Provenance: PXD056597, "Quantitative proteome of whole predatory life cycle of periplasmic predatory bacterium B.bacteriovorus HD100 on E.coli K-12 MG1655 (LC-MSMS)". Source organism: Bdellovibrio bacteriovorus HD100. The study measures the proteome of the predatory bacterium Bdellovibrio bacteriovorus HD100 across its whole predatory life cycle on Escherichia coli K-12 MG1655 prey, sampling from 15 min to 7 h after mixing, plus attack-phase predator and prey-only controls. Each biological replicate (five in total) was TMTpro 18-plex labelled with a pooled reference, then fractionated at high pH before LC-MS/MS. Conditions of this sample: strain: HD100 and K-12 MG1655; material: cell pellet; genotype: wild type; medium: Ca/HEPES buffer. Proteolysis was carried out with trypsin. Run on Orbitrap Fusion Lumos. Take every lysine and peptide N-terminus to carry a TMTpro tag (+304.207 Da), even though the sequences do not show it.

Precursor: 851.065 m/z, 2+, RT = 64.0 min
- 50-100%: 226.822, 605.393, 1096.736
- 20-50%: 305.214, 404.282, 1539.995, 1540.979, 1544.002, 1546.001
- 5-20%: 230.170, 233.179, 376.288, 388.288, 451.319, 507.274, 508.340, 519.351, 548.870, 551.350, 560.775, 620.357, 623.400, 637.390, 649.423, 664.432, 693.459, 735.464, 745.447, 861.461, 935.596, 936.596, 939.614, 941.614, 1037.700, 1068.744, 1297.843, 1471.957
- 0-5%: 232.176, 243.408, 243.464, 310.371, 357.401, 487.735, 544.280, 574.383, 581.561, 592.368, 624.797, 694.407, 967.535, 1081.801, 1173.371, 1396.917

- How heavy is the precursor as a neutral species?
  Result 1700.115 Da; calc: (m/z − 1.00728) × 2.

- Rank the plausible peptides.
  VFLKPGK, probability 99%

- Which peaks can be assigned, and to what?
  whole tag 305.214
a1+ 376.288
b1+ 404.282
y1+ 451.319
y2+ 508.340
y4++ 519.351
b4++ 548.870
b2+ 551.350
y3+ 605.393
y6++ 649.423
b3+ 664.432
int. FLK 693.459
y4+ 1037.700
a4+ 1068.744
b4+ 1096.736
y6+ 1297.843

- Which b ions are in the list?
  b1, b2, b3 and b4.

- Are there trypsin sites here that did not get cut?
  The peptide contains none.

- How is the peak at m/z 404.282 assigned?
  m/z 404.282, ion b1+, the first residue (V), charge 1+.